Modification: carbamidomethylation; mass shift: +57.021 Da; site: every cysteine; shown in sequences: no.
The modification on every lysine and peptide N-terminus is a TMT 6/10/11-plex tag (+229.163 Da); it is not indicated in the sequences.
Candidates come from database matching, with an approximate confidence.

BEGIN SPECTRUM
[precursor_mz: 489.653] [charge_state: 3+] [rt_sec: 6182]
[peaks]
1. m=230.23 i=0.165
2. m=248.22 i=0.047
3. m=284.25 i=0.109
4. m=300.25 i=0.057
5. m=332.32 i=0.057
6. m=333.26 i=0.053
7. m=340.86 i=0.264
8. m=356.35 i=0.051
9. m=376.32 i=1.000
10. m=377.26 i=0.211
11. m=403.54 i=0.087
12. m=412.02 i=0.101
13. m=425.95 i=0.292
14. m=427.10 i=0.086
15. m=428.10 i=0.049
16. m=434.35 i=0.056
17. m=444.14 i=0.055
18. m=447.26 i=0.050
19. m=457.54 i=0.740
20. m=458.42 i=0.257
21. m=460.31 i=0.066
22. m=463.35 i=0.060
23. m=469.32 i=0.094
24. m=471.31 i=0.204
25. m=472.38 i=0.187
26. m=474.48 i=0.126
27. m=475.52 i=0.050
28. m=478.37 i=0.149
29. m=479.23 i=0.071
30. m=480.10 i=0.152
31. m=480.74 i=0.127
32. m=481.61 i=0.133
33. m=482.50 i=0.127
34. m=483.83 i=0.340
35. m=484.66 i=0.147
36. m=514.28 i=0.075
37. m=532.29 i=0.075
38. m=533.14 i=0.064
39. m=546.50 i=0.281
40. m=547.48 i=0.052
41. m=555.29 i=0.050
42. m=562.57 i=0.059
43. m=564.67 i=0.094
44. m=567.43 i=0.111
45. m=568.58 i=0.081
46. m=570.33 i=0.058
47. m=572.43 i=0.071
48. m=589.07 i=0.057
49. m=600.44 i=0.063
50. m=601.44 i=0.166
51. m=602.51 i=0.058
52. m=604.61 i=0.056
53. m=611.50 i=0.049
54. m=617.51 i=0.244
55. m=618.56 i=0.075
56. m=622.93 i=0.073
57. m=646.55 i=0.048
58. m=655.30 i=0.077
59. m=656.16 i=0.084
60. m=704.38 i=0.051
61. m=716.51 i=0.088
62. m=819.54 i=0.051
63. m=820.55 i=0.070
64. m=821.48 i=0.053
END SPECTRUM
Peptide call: SLHLAVQLK, 95%
Modified residues: only the fixed ones; Monoisotopic mass: 1465.9386 Da; Share of listed intensity explained: 37%; Bonds covered: 5 of 8; Taxon: Homo sapiens; Order not shown by the fragments: S1-H3, Q7-L8
Peaks accounted for: 376.32: y1, 617.51: y3, 716.51: y4, 567.43: b3, 284.25: b3^2, 340.86: b4^2, 425.95: b6^2, 546.50: b8^2, 483.83: parent-18^3, 377.26: y1+i, 618.56: y3+i

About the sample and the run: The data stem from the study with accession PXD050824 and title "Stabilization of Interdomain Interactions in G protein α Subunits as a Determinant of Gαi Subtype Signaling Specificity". The biological material was derived from Homo sapiens. enzyme=trypsin. MS instrument: Orbitrap Fusion | fragmentation: CID. Fragment masses are of low resolution, good to about 0.5 m/z.